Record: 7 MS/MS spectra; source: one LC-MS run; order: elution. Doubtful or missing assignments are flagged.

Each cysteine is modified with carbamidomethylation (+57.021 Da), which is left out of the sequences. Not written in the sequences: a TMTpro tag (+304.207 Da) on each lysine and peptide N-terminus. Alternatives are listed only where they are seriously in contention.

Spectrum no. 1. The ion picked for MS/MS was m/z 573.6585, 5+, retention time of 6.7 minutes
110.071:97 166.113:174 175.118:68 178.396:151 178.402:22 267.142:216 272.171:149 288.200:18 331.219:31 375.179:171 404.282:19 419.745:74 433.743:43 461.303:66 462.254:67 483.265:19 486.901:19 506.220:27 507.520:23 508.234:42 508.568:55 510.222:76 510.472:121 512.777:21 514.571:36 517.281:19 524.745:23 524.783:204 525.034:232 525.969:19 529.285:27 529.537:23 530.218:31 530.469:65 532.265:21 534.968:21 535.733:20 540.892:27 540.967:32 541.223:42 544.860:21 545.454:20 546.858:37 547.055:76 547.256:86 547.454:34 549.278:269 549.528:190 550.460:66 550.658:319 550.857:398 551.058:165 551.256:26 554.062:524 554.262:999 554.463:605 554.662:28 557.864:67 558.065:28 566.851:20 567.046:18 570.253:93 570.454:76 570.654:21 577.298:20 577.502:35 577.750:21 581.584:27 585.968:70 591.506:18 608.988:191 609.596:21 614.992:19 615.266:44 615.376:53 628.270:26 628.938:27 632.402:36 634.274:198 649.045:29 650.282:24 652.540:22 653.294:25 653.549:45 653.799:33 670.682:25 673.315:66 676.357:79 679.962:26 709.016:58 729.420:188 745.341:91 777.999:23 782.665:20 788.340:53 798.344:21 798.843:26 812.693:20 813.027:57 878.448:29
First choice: VGPGNHGTEGSGGERHS(ph)DTDSDRR (85%); or VGPGNHGTEGS(ph)GGERHSDTDSDRR (10%)
Assigned peaks, assuming the first:
110.071	imm(H)
166.113	y2^2
175.118	y1
267.142	y4^2
331.219	y2
375.179	y6^2
404.282	b1
433.743	b6^2
461.303	b2
462.254	b7^2
512.777	b8^2
535.733	y9-H3PO4^2
554.062	parent-H3PO4^5
554.262	parent-H3PO4^5 13C
554.463	parent-H3PO4^5 13C2
554.662	parent-H3PO4^5 13C3
570.253	parent-NH3^5
570.454	parent-NH3^5 13C
570.654	parent-NH3^5 13C2
577.298	b9^2
615.376	b4
729.420	b5
777.999	b20^3

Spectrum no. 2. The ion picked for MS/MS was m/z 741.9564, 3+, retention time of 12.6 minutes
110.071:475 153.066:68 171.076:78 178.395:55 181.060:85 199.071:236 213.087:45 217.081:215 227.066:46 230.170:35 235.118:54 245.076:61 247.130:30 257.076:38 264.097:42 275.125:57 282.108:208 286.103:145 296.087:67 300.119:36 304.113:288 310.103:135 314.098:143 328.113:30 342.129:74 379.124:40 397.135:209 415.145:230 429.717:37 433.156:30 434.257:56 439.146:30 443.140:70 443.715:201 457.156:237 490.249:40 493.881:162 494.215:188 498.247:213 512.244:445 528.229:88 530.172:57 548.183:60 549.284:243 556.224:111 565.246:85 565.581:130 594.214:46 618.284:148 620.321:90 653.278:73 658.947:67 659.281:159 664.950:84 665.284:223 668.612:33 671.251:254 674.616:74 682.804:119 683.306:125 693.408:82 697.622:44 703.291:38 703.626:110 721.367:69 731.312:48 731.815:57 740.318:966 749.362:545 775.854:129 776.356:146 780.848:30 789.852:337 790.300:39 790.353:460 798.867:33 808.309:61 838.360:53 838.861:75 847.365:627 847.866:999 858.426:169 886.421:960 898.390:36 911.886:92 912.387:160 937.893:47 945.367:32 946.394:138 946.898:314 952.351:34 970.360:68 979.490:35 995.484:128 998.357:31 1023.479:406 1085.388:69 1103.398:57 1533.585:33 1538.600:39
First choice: EDAEHHPDEDVDES(ph)ES (80%); or EDAEHHPDEDVDESES(ph) (20%)
Assigned peaks, assuming the first:
110.071	imm(H)
213.087	int PD
217.081	y2-H2O
227.066	int DE-H2O
235.118	int HP
245.076	int DE
247.130	int HH-CO
275.125	int HH
304.113	y3-H3PO4
342.129	int PDE
433.156	y4-H3PO4
434.257	b1
443.715	b5^2
457.156	int PDED
512.244	b6^2
548.183	y5-H3PO4
549.284	b2
556.224	int PDEDV
618.284	b8^2
620.321	b3
671.251	int PDEDVD
682.804	b9^2
683.306	b9^2 13C
721.367	a4
731.312	b10-H2O^2
731.815	b10-H2O^2 13C
740.318	b10^2
749.362	b4
780.848	b11-H2O^2
789.852	b11^2
790.353	b11^2 13C
838.360	b12-H2O^2
838.861	b12-H2O^2 13C
847.365	b12^2
847.866	b12^2 13C
858.426	a5
886.421	b5
911.886	b13^2
912.387	b13^2 13C
946.394	b14-H3PO4^2
995.484	a6
1023.479	b6
1103.398	y10-H3PO4

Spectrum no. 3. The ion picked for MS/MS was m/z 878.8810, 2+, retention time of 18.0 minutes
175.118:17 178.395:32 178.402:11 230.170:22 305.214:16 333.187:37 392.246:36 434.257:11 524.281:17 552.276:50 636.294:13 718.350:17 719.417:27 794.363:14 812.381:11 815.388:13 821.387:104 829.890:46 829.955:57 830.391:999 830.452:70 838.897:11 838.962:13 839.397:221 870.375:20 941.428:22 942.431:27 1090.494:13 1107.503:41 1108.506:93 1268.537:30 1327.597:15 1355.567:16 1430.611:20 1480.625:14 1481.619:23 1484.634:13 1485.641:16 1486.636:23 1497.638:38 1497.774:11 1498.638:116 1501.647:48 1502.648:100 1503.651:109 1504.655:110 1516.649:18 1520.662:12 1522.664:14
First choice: SCPS(ph)FSASSEGTR (90%)
Assigned peaks:
175.118	y1
305.214	intact tag
333.187	y3
392.246	b1
524.281	a2
552.276	b2
636.294	y6
718.350	b4-H3PO4
794.363	y8
829.890	parent-H3PO4^2
941.428	y9
1107.503	y11-H3PO4

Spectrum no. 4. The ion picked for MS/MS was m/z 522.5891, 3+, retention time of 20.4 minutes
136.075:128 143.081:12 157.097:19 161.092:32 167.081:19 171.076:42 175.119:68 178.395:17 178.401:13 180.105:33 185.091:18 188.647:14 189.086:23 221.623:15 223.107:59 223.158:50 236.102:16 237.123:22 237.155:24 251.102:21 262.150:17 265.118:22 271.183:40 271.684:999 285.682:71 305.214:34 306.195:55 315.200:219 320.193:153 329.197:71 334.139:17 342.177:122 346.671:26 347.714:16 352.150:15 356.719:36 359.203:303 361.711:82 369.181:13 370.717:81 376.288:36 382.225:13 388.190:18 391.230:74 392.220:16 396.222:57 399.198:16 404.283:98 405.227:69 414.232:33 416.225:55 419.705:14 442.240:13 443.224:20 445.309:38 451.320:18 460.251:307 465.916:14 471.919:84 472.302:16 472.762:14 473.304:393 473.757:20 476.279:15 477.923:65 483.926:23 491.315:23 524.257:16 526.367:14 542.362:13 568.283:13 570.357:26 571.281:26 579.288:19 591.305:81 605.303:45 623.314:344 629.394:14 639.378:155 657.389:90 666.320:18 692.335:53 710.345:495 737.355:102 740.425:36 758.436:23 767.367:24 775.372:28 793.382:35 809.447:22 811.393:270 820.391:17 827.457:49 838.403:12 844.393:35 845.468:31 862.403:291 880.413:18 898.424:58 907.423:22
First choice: VS(ph)PSTSYTPSR (99%)
Assigned peaks:
136.075	imm(Y)
157.097	int PS-CO
161.092	int ST-CO
167.081	int PS-H2O
171.076	int ST-H2O
175.119	y1
180.105	y3^2
185.091	int PS
189.086	int ST
221.623	y4-H2O^2
223.107	int SY-CO
237.123	int YT-CO
251.102	int SY
262.150	y2
265.118	int YT
305.214	intact tag
334.139	int TSY-H2O
342.177	y3-NH3
346.671	y6-H2O^2
352.150	int TSY
359.203	y3
376.288	a1
404.283	b1
442.240	y4-H2O
443.224	y4-NH3
460.251	y4
473.304	b2-H3PO4
570.357	b3-H3PO4
571.281	b2
605.303	y5-H2O
623.314	y5
657.389	b4-H3PO4
692.335	y6-H2O
710.345	y6
737.355	b4-H2O
758.436	b5-H3PO4
793.382	y7-H2O
811.393	y7
838.403	b5-H2O
845.468	b6-H3PO4
880.413	y8-H2O
898.424	y8

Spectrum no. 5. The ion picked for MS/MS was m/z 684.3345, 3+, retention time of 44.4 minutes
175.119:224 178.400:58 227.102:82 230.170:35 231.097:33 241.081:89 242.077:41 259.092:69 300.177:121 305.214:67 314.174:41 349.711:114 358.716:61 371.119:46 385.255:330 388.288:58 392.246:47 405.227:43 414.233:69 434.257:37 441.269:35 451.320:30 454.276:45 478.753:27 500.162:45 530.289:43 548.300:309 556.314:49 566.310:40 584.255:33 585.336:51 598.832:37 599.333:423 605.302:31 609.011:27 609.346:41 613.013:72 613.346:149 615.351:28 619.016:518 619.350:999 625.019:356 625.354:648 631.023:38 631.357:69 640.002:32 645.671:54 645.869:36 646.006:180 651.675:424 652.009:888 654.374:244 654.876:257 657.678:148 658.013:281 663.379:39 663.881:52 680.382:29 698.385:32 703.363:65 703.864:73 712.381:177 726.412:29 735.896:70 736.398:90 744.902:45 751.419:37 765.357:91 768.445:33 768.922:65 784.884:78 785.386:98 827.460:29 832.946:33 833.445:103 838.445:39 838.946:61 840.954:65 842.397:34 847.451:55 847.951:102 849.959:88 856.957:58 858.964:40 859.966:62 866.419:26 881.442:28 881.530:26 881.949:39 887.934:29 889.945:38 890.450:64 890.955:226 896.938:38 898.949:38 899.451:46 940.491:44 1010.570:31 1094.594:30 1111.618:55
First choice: SSS(ph)PVTELASRS(ph)PIR (85%); or SS(ph)SPVTELASRS(ph)PIR (10%)
Assigned peaks, assuming the first:
175.119	y1
305.214	intact tag
385.255	y3
392.246	b1
441.269	y8-H3PO4^2
454.276	y4-H3PO4
548.300	b3-H3PO4
556.314	y10-H3PO4^2
605.302	y10^2
651.675	parent-H3PO4^3
652.009	parent-H3PO4^3 13C
654.374	y12-H3PO4^2
654.876	y12-H3PO4^2 13C
703.363	y12^2
703.864	y12^2 13C
768.445	y7-H3PO4
784.884	b12-H3PO4^2
785.386	b12-H3PO4^2 13C
842.397	b5
866.419	y7
881.530	y8-H3PO4
889.945	b14-H3PO4^2
890.450	b14-H3PO4^2 13C
1010.570	y9-H3PO4
1111.618	y10-H3PO4

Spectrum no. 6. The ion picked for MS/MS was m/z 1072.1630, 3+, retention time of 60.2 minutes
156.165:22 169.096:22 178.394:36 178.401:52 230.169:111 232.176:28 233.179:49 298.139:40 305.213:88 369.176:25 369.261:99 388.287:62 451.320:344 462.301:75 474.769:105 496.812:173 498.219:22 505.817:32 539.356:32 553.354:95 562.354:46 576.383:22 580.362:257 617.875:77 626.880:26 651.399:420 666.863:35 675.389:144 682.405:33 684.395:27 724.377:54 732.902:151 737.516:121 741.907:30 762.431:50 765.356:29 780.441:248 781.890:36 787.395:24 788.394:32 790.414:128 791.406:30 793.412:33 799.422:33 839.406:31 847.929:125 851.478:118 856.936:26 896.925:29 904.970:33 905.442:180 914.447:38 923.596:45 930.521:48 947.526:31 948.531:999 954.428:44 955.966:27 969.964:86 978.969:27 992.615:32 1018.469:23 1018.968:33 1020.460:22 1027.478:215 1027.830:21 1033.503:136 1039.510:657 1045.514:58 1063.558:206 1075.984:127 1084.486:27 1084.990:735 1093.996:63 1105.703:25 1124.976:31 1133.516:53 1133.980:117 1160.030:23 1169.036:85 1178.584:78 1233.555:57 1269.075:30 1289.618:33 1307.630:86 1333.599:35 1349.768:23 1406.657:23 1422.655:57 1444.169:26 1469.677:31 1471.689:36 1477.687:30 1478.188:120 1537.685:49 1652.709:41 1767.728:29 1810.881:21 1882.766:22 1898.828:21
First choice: KWS(ph)LEDDDDDEDDPAEAEK (99%)
Assigned peaks:
169.096	int PA
298.139	int PAE
305.213	intact tag
369.176	int PAEA
369.261	b1^2
451.320	y1
462.301	b2^2
474.769	y6^2
496.812	b3-H3PO4^2
498.219	int PAEAE
553.354	b4-H3PO4^2
562.354	y2-H2O
580.362	y2
617.875	b5-H3PO4^2
651.399	y3
666.863	b5^2
675.389	b6-H3PO4^2
724.377	b6^2
732.902	b7-H3PO4^2
737.516	b1
762.431	y4-H2O
780.441	y4
781.890	b7^2
790.414	b8-H3PO4^2
839.406	b8^2
847.929	b9-H3PO4^2
851.478	y5
896.925	b9^2
905.442	b10-H3PO4^2
923.596	b2
930.521	y6-H2O
948.531	y6
954.428	b10^2
969.964	b11-H3PO4^2
992.615	b3-H3PO4
1027.478	b12-H3PO4^2
1039.510	parent-H3PO4^3
1063.558	y7
1084.990	b13-H3PO4^2
1105.703	b4-H3PO4
1124.976	b13-H2O^2
1133.516	b14-H3PO4^2
1133.980	b13^2
1169.036	b15-H3PO4^2
1178.584	y8
1233.555	b16-H3PO4^2
1269.075	b17-H3PO4^2
1289.618	y9-H2O
1307.630	y9
1333.599	b18-H3PO4^2
1349.768	b6-H3PO4
1422.655	y10
1537.685	y11
1652.709	y12
1767.728	y13
1882.766	y14

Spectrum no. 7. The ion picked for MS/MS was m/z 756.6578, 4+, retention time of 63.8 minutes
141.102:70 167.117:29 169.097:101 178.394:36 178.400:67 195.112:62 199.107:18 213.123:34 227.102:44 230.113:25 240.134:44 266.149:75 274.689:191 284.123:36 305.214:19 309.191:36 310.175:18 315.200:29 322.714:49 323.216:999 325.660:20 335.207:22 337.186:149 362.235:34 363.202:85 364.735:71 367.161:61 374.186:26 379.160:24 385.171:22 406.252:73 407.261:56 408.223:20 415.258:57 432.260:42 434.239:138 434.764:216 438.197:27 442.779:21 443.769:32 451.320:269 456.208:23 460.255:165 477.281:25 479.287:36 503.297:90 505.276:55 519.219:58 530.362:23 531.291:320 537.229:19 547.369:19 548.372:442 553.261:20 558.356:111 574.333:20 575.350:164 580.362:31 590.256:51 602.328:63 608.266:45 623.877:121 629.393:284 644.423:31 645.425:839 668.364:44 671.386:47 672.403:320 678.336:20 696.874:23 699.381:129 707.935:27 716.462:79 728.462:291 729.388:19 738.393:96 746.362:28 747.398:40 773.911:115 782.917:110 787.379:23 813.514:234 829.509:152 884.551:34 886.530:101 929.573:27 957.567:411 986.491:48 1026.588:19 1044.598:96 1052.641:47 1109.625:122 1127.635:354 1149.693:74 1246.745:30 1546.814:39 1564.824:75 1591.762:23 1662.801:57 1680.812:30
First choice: GPVAVTGAST(ph)PEGTAPPPPAAPAPPK (95%)
Assigned peaks:
141.102	int AP-CO
167.117	int PP-CO
169.097	int AP
195.112	int PP
199.107	int PE-CO
227.102	int PE
230.113	int TGA
240.134	int PAA
266.149	int APP
274.689	y2^2
284.123	int PEG
305.214	intact tag
323.216	y3^2
337.186	int PPAA
362.235	b1
363.202	int APPP
385.171	int PEGT
407.261	y5^2
408.223	int PAAPA
434.239	int PPPAA
442.779	y6^2
451.320	y1
456.208	int PEGTA
460.255	int PPPPA
505.276	int PPAAPA
530.362	a3
531.291	int PPPPAA
548.372	y2
553.261	int PEGTAP
558.356	b3
575.350	y9^2
623.877	y10^2
629.393	b4
645.425	y3
672.403	y11^2
716.462	y4
728.462	b5
813.514	y5
829.509	b6
884.551	y6
886.530	b7
929.573	a8
957.567	b8
1026.588	b9-H2O
1044.598	b9
1052.641	y8
1127.635	b10-H3PO4
1149.693	y9
1246.745	y10
1591.762	b14-H2O
1662.801	b15-H2O
1680.812	b15

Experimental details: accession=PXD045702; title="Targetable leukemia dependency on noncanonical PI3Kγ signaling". The sample was obtained from Homo sapiens. Sample conditions: extract: phosphopeptide enrichment (Fe-NTA). Cleavage enzyme: trypsin. Acquisition: HCD on Orbitrap Fusion Lumos.